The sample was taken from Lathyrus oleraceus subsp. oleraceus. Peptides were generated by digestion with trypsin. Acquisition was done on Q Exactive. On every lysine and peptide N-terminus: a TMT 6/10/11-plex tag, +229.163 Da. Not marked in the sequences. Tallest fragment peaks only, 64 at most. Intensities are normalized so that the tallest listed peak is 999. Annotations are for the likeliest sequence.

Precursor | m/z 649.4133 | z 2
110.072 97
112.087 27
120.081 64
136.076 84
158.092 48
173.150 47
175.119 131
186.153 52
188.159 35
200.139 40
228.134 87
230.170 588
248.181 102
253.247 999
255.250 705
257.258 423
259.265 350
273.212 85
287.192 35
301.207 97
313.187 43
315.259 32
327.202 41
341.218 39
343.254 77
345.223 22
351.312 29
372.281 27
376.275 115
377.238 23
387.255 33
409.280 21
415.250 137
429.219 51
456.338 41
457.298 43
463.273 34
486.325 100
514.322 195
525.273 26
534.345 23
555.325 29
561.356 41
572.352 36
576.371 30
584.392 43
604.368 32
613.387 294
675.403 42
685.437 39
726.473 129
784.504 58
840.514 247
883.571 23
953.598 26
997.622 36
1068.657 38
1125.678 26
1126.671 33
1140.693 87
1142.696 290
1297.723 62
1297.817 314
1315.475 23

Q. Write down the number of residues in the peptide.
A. 10 residues in total.

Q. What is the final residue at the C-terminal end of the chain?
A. R = arginine.

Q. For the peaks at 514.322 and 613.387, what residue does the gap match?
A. Gap of 99.065 observed, consistent with residue mass 99.068 for valine (V).

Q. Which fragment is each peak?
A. y1 (175.12) | y3 (345.22) | y5 (572.35) | y6 (685.44) | y7 (784.50) | y8 (883.57) | y9 (997.62) | b1 (301.21) | b2 (415.25) | b3 (514.32) | b4 (613.39) | b5 (726.47) | b6 (840.51) | b7 (953.60) | y1-NH3 (158.09) | y5-NH3 (555.33) | a1 (273.21) | a2 (387.26) | a3 (486.33) | p (1297.82) | int NVV (313.19) | int VIN (327.20) | int INL (341.22) | immonium R-NH3 (112.09) | whole tag (230.17)

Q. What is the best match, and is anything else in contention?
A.
- ANVVINLIGR (prob. 99%)

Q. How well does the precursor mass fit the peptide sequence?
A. m/z (calc) = 649.4113; error = +3.1 ppm.